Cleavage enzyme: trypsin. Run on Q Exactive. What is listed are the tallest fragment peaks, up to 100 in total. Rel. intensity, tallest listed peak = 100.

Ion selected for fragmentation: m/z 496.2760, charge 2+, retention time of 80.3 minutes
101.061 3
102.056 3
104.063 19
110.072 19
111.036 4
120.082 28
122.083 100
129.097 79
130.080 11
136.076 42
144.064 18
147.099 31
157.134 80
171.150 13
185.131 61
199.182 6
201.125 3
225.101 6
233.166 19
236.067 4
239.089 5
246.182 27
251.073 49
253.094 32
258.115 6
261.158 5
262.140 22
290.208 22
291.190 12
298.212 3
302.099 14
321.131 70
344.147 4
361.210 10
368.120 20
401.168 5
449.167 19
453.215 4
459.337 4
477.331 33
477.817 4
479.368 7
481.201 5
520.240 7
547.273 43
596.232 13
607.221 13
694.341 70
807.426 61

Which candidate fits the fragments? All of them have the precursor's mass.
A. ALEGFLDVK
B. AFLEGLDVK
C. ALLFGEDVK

(C)

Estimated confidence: 99%
Ion assignments: y2 +VK = 246.182; y3 +D = 361.210; y5 +GE = 547.273; y6 +F = 694.341; y7 +L = 807.426; b2 +AL = 185.131; b3 +L = 298.212; a2 = 157.134; internal GED = 302.099; internal EDV = 344.147; internal GEDV = 401.168; internal FGED = 449.167; imm E = 102.056; imm F = 120.082